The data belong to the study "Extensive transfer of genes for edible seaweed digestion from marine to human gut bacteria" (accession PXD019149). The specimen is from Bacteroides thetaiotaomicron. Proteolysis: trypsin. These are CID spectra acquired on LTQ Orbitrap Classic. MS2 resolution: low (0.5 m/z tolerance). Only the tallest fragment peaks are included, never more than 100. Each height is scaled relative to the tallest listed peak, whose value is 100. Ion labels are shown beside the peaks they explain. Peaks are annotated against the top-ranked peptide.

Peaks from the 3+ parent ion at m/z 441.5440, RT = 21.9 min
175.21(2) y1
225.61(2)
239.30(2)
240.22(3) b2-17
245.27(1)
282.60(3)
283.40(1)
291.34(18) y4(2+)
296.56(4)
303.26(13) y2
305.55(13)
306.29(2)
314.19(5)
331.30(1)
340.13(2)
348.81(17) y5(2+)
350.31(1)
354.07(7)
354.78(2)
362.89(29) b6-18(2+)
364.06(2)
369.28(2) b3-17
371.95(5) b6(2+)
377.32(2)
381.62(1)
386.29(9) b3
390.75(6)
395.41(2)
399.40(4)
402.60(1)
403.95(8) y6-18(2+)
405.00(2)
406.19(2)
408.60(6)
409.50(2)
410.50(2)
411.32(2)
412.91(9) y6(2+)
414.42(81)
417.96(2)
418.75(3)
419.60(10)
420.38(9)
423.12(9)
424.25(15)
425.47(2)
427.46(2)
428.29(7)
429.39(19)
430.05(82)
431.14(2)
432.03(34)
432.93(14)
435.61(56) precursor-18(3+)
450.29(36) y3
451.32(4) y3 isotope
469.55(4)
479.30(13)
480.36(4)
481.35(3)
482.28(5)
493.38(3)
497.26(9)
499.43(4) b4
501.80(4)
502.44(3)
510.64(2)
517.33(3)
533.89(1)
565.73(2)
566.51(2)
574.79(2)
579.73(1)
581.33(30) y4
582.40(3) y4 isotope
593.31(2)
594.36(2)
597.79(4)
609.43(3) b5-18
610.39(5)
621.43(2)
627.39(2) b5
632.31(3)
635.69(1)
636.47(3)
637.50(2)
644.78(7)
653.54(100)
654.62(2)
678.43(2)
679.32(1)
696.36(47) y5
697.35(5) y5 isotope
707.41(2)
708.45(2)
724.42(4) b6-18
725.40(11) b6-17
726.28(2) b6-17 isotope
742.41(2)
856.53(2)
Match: QKELQDMM(ox)QR (prob. 99%)
PTMs: oxidation on M8
Formula: C52H91N17O19S2
Cleavages seen: 7 of 9
Organism: Bacteroides thetaiotaomicron
Observed mass: 1321.610 Da